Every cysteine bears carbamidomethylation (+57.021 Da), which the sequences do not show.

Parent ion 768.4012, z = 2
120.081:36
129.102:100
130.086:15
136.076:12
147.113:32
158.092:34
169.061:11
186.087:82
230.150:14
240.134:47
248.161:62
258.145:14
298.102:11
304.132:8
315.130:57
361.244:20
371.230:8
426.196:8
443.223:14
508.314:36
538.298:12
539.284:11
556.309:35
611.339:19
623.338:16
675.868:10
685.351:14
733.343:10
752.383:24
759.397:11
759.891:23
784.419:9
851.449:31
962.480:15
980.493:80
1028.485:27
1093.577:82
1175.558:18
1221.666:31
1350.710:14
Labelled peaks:
mz,ion
147.113,y1 +K
248.161,y2 +T
361.244,y3 +I
508.314,y4 +F
623.338,y5 +D
1028.485,b8
1175.558,b9 +F
129.102,y1-H2O
130.086,y1-NH3
230.150,y2-H2O
759.397,prec-H2O²⁺
759.891,prec-NH3²⁺
120.081,Imm-F
First choice: DRWQEVVDFITK
Confidence: highly likely
Mods: none; Chemical formula: C70H106N18O21; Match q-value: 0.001; Measured neutral mass: 1534.788 Da; Order not shown by the fragments: D1-V7

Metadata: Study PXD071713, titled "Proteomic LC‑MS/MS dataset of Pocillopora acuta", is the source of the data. Species: Pocillopora acuta. Recorded for this sample: material: whole larvae (pool of 10); time: planula larva. Digestion was done with trypsin. Recorded with HCD fragmentation (instrument: Q Exactive HF).